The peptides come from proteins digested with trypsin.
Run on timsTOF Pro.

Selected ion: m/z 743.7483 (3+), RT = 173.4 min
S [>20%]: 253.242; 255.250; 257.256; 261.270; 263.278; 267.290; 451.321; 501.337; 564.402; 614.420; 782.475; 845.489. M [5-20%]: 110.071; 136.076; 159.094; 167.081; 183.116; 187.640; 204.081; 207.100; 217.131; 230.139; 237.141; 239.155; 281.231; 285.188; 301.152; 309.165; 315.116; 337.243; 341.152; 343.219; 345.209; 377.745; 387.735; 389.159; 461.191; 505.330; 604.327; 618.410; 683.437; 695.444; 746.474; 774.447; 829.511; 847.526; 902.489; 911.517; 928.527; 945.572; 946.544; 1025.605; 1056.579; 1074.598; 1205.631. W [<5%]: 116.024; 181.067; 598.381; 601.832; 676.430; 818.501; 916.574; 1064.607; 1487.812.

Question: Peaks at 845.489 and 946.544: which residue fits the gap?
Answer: The peaks are 101.055 apart, matching threonine (T) with residue mass 101.048.

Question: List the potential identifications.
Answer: [TMTpro]-PVIC[Carbamidomethyl]ATQMLESMIK[TMTpro]
Estimated confidence: secure

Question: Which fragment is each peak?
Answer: internal ATQ at 301.15 | y1 at 451.32 | b2 at 501.34 | y2 at 564.40 | b3 at 614.42 | y3 at 695.44 | b4 at 774.45 | y4 at 782.48 | b5 at 845.49 | y5 at 911.52 | b6-H2O at 928.53 | b6 at 946.54 | b7-H2O at 1056.58 | b7 at 1074.60 | b8 at 1205.63

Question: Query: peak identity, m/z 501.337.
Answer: Ion: b2. m/z: 501.337. Corresponds to the first 2 residues (PV), charge 1+.

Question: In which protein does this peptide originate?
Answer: Pyruvate kinase (Pkm, A0A9J7K853), residues 383 to 396; it is shared, with other genes numbering 6.

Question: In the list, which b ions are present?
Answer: b2, b3, b4, b5, b6, b7 and b8.